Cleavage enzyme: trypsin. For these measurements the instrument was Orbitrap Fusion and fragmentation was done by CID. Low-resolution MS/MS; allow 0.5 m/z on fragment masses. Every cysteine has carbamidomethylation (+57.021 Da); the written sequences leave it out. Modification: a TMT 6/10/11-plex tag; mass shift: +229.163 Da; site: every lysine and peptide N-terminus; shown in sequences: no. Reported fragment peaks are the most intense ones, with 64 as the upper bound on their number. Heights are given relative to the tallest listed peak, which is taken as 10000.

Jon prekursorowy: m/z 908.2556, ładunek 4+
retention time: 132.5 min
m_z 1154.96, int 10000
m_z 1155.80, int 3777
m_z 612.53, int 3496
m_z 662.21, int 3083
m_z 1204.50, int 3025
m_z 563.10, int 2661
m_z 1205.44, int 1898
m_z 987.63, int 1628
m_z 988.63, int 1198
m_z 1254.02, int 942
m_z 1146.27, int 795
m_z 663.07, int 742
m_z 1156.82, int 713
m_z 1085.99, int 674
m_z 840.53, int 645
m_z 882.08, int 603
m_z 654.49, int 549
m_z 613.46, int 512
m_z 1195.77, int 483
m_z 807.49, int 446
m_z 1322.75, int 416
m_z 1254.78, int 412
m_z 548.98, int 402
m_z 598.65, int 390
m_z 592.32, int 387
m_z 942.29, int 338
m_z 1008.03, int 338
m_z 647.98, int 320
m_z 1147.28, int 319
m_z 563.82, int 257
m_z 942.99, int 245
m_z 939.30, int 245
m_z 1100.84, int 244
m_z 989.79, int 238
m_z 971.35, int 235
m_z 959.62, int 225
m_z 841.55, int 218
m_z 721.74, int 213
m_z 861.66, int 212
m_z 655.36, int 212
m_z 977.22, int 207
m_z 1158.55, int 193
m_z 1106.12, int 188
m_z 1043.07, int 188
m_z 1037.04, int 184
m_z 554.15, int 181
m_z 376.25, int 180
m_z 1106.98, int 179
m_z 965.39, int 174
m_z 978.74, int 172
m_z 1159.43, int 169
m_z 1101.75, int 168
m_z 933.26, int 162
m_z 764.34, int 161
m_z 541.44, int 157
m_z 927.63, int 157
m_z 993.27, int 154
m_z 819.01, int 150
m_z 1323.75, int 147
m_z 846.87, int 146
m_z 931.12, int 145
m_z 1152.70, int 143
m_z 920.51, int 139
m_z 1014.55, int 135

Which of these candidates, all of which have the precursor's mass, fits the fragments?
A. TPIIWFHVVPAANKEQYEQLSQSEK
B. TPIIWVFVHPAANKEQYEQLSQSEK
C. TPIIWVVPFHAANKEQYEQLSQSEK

Answer: A

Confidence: very high, 99%
Assignments: b7^2 at 563.10; y3 at 592.32; b8^2 at 612.53; b4 at 654.49; b4 iso1 at 655.36; b9^2 at 662.21; y5 at 807.49; b5 at 840.53; b5 iso1 at 841.55; a6 at 959.62; b6 at 987.63; b6 iso1 at 988.63; y16^2 at 1154.96; y17^2 at 1204.50; y18^2 at 1254.02